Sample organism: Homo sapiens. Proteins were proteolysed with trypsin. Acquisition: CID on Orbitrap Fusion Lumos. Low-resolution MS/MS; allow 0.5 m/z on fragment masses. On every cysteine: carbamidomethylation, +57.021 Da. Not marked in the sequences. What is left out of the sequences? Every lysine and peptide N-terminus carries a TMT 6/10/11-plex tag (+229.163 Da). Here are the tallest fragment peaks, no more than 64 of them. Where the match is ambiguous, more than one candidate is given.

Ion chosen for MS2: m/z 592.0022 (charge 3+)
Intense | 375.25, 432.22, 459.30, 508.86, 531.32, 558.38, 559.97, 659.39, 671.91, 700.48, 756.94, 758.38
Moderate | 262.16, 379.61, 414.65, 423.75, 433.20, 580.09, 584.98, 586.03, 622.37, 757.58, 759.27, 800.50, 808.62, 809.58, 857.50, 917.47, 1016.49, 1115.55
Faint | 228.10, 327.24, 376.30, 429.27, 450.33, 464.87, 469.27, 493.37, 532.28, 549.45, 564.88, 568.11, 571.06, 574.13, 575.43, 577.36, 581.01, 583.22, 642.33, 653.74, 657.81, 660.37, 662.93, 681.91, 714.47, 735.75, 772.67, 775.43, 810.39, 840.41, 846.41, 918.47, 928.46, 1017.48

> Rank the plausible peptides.
1. ESLDTAAVVQVGISR (firm, 99%)

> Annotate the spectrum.
262.16: y2 | 375.25: y3 | 376.30: y3 isotope | 423.75: b6++ | 429.27: y8++ | 432.22: y4 | 433.20: y4 isotope | 459.30: b7++ | 464.87: y9++ | 508.86: b8++ | 531.32: y5 | 532.28: y5 isotope | 558.38: b9++ | 622.37: b10++ | 642.33: y6-NH3 | 659.39: y6 | 660.37: y6 isotope | 671.91: b11++ | 700.48: b12++ | 756.94: b13++ | 758.38: y7 | 759.27: y7 isotope | 775.43: b5 | 800.50: b14++ | 846.41: b6 | 857.50: y8 | 917.47: b7 | 918.47: b7 isotope | 928.46: y9 | 1016.49: b8 | 1017.48: b8 isotope | 1115.55: b9

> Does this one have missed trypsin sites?
Zero missed sites.

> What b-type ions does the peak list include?
b5, b6, b7, b8, b9, b10, b11, b12, b13 and b14.